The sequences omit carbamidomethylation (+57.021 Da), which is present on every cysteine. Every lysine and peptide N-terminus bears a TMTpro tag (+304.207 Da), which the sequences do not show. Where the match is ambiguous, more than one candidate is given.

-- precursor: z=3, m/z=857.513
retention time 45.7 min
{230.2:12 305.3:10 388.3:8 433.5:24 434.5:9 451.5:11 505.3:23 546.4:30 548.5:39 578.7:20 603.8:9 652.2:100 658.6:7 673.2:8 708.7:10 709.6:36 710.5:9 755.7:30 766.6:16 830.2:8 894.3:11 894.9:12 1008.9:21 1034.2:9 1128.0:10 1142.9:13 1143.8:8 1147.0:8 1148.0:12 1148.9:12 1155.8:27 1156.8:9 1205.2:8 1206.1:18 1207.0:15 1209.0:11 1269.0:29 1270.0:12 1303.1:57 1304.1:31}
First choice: QIYGQNFIPPKQPK (prob. 0.99)
Mods: only the fixed ones
Cleavages seen: 10 of 13
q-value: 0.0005
Source protein: Calcium-transporting ATPase (Atp2b3, Q0VF55)
Location: 83-96
Stretches of unproven order: Q5-N6, P10-Q12
Ions assigned:
ion	m/z
b1	433.5
b1+i	434.5
y1	451.5
b2	546.4
y2	548.5
b7(2+)	578.7
y5(2+)	603.8
y6(2+)	652.2
y3-H2O	658.6
y7(2+)	708.7
b3	709.6
b3+i	710.5
b4	766.6
b5 or y10-NH3(2+)	894.9
b6	1008.9
b7	1155.8
b7+i	1156.8
y5	1206.1
y5+i	1207.0
b8	1269.0
b8+i	1270.0
y6	1303.1
y6+i	1304.1

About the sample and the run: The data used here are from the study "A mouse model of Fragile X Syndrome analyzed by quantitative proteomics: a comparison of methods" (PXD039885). The sample was obtained from Mus musculus. Conditions of this sample: material: cerebellum; tmt mix: wild type and Fmr1 knockout. Peptides were produced with trypsin as the protease. Instrument used: Orbitrap Eclipse. Fragmentation used: HCD. Expect fragment mass errors of up to 0.5 m/z.